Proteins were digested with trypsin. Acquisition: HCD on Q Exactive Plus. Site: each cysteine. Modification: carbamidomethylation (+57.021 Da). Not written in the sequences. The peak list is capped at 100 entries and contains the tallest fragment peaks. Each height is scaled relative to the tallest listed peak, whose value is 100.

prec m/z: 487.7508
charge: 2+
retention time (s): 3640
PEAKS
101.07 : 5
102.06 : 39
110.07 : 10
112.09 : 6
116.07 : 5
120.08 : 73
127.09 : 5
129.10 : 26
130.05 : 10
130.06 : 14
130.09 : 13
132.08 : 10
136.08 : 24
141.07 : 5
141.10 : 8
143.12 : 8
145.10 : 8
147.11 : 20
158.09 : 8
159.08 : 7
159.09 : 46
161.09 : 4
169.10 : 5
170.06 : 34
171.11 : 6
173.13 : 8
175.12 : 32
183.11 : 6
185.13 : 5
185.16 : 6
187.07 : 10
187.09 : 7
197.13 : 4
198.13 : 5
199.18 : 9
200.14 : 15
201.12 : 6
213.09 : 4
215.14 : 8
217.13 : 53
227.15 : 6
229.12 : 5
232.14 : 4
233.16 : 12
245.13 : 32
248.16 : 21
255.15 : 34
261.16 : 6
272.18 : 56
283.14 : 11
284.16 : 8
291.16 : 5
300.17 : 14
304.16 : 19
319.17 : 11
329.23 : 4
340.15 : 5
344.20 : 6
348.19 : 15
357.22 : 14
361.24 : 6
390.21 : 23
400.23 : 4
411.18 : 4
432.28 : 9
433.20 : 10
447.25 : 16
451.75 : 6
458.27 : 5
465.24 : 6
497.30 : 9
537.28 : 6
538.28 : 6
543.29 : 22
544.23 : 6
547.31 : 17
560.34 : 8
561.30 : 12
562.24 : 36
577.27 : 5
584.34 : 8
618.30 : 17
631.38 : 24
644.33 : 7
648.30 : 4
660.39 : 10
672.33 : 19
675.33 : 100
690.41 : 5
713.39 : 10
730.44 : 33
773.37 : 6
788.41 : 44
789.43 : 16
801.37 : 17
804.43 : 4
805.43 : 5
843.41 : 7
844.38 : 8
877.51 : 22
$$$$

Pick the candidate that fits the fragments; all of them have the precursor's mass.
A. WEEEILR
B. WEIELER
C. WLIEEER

C - WLIEEER. Series b and y, matched ions: 2 for A, 3 for B and 7 for C.

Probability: 0.99
Peak labels: imm(E) 102.06 | imm(R-NH3) 112.09 | y1-NH3 158.09 | imm(W) 159.09 | y1 175.12 | a2 272.18 | b2 300.17 | y2 304.16 | y3 433.20 | y4-H2O 544.23 | y4 562.24 | y5 675.33 | y6 788.41